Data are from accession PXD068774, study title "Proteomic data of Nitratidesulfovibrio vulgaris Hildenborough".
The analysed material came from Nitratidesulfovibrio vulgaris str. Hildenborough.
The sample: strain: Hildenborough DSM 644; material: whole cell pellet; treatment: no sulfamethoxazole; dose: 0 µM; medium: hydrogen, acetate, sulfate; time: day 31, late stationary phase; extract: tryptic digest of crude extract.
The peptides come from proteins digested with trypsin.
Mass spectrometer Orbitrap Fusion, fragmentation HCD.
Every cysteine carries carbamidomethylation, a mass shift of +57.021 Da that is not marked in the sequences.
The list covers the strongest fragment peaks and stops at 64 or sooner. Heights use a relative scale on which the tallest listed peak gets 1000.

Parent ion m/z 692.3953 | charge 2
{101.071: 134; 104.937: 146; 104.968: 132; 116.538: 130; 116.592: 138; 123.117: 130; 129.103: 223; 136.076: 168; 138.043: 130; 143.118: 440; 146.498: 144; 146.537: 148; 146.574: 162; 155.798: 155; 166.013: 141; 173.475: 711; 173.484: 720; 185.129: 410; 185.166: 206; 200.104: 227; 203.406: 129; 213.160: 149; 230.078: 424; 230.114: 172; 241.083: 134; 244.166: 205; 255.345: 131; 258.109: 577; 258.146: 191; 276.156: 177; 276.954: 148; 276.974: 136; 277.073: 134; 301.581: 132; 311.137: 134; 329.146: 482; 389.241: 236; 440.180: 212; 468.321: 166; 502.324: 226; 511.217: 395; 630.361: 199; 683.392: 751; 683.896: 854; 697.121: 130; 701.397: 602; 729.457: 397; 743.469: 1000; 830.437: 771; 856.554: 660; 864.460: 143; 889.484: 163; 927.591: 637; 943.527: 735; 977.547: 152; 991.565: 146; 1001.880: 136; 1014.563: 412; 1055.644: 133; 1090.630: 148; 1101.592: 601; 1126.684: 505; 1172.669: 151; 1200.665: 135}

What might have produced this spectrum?
QEAQALGLALLEK - 0.99

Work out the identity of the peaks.
276.156: y2
389.241: y3
502.324: y4
743.469: y7
856.554: y8
927.591: y9
1055.644: y10
1126.684: y11
258.109: b2
329.146: b3
129.103: y1-H2O
258.146: y2-H2O
241.083: b2-NH3
311.137: b3-H2O
440.180: b4-NH3
511.217: b5-NH3
864.460: b9-H2O
977.547: b10-H2O
1090.630: b11-H2O
101.071: a1
230.114: a2
683.392: precursor-H2O 2+
200.104: int. AQ
683.896: precursor-H2O 2+ M+1
Apparently also in the isolation window: LAVSALEAGVDALR (2+), giving b2 185.129, y6 630.361, y7 701.397, y8 830.437, y9 943.527, y10 1014.563, y11 1101.592, y12 1200.665